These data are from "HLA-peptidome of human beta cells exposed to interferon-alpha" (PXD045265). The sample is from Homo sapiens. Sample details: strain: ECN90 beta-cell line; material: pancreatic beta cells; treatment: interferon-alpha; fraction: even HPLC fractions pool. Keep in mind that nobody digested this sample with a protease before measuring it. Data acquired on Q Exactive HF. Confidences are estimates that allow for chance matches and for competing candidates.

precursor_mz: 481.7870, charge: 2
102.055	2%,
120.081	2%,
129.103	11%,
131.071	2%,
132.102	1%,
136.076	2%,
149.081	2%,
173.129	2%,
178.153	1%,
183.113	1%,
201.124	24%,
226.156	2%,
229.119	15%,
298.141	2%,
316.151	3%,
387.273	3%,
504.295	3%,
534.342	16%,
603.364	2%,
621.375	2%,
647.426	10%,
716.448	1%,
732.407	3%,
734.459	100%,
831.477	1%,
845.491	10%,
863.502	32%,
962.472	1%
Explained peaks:
132.102 y1
387.273 y3
534.342 y4
647.426 y5
734.459 y6
863.502 y7
229.119 b2
316.151 b3
732.407 b6
831.477 b7
716.448 y6-H2O
845.491 y7-H2O
298.141 b3-H2O
201.124 a2
504.295 internal SLFR
102.055 imm. E
120.081 imm. F
Proposed peptide: VESLFRVI
Reliability: very strong
Also possible: -
Chemical formula: C45H75N11O12
Calculated mass: 961.5597 Da
Mass error: -0.2 ppm
Backbone bonds with an ion: 7 of 7
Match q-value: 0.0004
Protein match: Exostosin-2 (EXT2, Q93063)